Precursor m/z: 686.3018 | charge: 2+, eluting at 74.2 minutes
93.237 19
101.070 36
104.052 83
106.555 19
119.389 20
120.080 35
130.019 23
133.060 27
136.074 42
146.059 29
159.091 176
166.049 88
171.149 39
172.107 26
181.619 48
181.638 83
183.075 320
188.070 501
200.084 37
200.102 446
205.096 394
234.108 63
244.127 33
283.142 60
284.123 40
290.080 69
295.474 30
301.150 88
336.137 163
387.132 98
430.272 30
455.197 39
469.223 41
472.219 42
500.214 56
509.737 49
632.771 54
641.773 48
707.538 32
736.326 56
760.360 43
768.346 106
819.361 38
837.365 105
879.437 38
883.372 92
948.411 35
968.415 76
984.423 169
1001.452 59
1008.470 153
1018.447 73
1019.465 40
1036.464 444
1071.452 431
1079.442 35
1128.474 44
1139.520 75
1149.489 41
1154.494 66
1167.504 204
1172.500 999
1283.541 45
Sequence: AQTSTDRFEMW (firm)
Explained intensity: 68%
Protein's organism: Arabidopsis thaliana
Peptide ends: one end was not made by the enzyme
Order not fixed by the main ion series: A1-Q2, F8-E9
Labelled peaks:
imm. Q 101.07
imm. M 104.05
imm. F 120.08
imm. W 159.09
a2 172.11
b2-17 183.08
b2 200.10
y1 205.10
b3-18 283.14
b3-17 284.12
b3 301.15
y2 336.14
y10-18^2 641.77
b7 760.36
y5 768.35
y6 883.37
y7 984.42
a9 1008.47
b9-18 1018.45
b9 1036.46
y8 1071.45
b10-18 1149.49
y9-18 1154.49
b10 1167.50
y9 1172.50
y10-17 1283.54

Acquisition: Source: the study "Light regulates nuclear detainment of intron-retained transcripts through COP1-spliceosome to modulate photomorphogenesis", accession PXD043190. The sample was sourced from Arabidopsis thaliana. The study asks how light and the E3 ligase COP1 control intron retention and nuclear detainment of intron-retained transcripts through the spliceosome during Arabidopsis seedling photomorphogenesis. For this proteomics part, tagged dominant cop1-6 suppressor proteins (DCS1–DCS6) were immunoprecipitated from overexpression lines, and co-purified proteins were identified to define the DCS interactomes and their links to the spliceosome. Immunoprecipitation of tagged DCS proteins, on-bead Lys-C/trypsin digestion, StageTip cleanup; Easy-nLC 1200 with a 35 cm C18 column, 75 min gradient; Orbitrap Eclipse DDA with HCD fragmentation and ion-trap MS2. Sample details: genotype: DCS1 overexpression (YFP tag); treatment: immunoprecipitation bait DCS1 (YFP tag). Protease: trypsin. Dissociation method: HCD.